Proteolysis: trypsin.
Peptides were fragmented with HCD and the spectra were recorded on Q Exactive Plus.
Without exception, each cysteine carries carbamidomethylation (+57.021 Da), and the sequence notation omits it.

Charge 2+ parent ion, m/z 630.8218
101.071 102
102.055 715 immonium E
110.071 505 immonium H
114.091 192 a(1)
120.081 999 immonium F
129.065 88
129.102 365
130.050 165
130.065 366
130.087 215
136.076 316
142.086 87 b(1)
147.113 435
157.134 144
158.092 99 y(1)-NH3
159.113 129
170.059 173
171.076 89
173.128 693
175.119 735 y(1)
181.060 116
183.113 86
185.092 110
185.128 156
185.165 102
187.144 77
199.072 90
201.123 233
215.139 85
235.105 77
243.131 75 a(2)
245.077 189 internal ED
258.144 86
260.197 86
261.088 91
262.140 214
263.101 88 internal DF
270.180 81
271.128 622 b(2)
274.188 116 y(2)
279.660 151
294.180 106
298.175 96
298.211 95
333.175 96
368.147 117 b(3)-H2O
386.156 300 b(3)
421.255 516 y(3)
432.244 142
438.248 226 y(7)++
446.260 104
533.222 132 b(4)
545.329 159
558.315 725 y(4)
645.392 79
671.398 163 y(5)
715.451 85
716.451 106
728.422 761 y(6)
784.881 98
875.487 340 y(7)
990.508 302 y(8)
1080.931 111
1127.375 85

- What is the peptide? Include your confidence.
  (+27.99)-IEDFGLHFVR
Probability correct: 0.90

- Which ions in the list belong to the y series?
  y1, y2, y3, y4, y5, y6, y7 and y8.